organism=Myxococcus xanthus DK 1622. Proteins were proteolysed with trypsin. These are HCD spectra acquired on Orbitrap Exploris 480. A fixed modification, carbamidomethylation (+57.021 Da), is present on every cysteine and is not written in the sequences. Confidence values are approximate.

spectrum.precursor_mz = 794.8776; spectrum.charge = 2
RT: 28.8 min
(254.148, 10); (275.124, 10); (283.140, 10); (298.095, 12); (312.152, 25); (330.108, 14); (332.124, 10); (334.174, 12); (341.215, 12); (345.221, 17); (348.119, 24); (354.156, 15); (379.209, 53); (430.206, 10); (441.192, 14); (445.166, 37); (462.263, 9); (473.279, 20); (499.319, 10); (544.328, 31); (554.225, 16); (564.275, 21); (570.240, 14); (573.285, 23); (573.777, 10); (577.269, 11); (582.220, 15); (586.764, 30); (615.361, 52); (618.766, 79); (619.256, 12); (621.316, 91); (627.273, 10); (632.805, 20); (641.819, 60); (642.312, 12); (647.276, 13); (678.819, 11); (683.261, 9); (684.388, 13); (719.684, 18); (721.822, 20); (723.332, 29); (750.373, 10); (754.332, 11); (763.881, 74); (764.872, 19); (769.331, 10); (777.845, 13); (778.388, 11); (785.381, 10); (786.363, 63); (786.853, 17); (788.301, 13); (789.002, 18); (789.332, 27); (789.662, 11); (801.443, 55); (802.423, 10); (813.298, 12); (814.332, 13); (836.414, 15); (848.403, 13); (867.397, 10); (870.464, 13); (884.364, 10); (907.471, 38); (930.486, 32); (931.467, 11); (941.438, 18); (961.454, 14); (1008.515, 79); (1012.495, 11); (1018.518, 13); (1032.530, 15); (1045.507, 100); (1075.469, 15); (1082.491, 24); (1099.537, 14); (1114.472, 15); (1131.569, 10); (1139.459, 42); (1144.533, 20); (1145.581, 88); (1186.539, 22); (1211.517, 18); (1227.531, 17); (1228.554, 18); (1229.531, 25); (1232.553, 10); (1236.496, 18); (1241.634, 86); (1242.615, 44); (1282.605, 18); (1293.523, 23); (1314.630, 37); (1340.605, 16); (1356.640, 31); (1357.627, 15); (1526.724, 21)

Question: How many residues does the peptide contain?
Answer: 14 residues in total.

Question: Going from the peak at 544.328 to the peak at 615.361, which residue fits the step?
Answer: Subtraction gives 71.033, which matches the residue mass of alanine (A) (71.037).

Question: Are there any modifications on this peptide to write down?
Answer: None.

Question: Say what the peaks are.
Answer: 345.221 y3 +GLR, 473.279 y4 +Q, 544.328 y5 +A, 615.361 y6 +A, 801.443 y7 +W, 930.486 y8 +E, 1045.507 y9 +D, 1241.634 y11 +PV, 621.316 y11 2+, 1356.640 y12 +D, 678.819 y12 2+, 348.119 b3 +MTD, 445.166 b4 +P, 788.301 b7 +VDE, 564.275 y10-NH3 2+, 330.108 b3-H2O, 786.363 prec-NH3 2+, 312.152 int DPV, 441.192 int PVDE, 627.273 int PVDEW

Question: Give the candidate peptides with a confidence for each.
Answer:
  MTDPVDEWAAQGLR	0.99